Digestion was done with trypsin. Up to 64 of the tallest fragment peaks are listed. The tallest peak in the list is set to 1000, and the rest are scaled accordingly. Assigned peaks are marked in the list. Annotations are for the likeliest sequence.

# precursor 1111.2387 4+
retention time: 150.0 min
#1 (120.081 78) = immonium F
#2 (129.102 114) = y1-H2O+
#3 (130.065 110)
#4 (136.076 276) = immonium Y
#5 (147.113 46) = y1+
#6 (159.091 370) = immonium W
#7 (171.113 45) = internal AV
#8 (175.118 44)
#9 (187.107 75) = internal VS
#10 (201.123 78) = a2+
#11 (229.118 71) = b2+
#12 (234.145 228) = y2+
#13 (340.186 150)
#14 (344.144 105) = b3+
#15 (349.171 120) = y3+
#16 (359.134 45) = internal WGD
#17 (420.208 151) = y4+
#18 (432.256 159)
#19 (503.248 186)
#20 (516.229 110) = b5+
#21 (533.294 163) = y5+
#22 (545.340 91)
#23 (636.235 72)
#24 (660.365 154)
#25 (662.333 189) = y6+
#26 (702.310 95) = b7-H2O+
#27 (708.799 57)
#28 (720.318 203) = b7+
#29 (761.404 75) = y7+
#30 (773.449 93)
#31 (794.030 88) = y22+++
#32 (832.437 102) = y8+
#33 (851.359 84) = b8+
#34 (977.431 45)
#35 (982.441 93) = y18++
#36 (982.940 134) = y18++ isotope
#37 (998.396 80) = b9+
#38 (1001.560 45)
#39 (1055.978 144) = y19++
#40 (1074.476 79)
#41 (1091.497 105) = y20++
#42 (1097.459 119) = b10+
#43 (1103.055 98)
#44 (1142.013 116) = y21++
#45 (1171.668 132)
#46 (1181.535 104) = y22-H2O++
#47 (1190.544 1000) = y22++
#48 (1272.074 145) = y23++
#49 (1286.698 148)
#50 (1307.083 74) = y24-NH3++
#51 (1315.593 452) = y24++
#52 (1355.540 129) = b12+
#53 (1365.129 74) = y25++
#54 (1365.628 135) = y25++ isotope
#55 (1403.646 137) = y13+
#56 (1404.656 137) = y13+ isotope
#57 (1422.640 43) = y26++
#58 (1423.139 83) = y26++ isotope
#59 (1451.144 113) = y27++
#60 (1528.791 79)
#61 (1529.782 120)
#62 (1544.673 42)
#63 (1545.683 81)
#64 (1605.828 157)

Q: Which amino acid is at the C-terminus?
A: Lysine, K.

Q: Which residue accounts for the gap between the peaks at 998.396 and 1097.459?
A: The spacing comes out at 99.063. That corresponds to valine (V), residue mass 99.068.

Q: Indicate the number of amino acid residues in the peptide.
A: A total of 40 residues.

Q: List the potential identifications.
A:
1. LDDTAGFMM[+15.9949]VEEWGDVSYPTAFGMEDKSPEEEAVELADSK, high